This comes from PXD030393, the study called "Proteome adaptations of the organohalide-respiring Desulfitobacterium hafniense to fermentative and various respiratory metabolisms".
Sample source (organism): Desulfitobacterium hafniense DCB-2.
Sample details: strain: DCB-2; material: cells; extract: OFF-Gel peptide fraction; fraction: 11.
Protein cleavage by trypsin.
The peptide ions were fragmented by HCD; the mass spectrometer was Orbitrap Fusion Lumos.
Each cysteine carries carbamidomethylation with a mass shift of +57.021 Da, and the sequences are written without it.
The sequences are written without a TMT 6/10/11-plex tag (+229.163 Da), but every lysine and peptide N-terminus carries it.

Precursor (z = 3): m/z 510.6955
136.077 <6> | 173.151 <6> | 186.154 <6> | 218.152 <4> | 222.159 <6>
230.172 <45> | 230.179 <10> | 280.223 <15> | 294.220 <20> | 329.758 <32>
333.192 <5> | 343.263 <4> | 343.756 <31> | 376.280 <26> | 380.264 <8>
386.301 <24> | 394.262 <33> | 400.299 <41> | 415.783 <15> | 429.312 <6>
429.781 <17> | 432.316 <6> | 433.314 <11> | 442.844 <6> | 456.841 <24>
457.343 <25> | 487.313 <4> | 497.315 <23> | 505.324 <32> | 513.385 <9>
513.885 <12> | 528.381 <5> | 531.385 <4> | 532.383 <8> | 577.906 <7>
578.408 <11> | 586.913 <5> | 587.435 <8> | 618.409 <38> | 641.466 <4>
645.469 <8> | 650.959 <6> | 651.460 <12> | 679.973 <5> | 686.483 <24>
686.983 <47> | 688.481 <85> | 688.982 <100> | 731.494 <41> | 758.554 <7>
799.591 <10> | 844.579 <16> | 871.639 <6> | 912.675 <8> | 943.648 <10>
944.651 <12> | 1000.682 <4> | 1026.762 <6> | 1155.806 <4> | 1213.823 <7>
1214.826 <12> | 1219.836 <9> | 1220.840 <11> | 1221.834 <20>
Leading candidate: KVILLEK
Assignment confidence: 0.75
Other contenders: KVLLIEK (confidence 0.25)
Observed mass: 1529.065 Da
Ions assigned (first sequence): 230.172 [cleaved tag], 294.220 [b1²⁺], 343.756 [b2²⁺], 376.280 [y1], 400.299 [b3²⁺], 456.841 [b4²⁺], 457.343 [b4²⁺ iso1], 487.313 [y2-H2O], 505.324 [y2], 513.385 [b5²⁺], 577.906 [b6²⁺], 587.435 [b1], 618.409 [y3], 731.494 [y4], 799.591 [b3], 844.579 [y5], 912.675 [b4], 943.648 [y6], 944.651 [y6 iso1]